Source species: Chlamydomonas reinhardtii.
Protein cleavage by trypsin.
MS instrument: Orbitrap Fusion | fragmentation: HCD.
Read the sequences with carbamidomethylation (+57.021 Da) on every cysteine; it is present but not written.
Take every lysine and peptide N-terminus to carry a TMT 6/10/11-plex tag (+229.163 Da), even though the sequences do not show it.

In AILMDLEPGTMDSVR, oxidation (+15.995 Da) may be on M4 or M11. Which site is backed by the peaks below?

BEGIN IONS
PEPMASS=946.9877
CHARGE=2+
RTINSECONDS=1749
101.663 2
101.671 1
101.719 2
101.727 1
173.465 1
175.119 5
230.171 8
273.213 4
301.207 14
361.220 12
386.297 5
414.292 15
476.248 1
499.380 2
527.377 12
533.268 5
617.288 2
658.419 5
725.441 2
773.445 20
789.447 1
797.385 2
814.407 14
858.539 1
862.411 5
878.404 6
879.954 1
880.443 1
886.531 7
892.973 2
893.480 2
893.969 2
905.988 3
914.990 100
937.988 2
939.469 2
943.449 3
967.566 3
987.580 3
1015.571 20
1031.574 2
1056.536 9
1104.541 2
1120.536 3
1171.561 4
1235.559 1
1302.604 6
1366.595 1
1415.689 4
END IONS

The site of modification is M11; the peptide is AILMDLEPGTM[Oxidation]DSVR. ion(s): b5 at 773.445, b6 at 886.531 and b7 at 1015.571 | fits: M11 | does not fit: M4.

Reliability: 0.99
Peaks accounted for:
m/z 175.12: y1
m/z 361.22: y3
m/z 476.25: y4
m/z 878.40: y8
m/z 1120.54: y10
m/z 1235.56: y11
m/z 1366.60: y12
m/z 301.21: b1
m/z 414.29: b2
m/z 527.38: b3
m/z 658.42: b4
m/z 773.45: b5
m/z 886.53: b6
m/z 1015.57: b7
m/z 814.41: y8-CH4SO
m/z 943.45: y9-CH4SO
m/z 1056.54: y10-CH4SO
m/z 1171.56: y11-CH4SO
m/z 1302.60: y12-CH4SO
m/z 1415.69: y13-CH4SO
m/z 273.21: a1
m/z 386.30: a2
m/z 499.38: a3
m/z 858.54: a6
m/z 987.58: a7
m/z 914.99: parent-CH4SO^2
m/z 937.99: parent-H2O^2
m/z 230.17: tag ion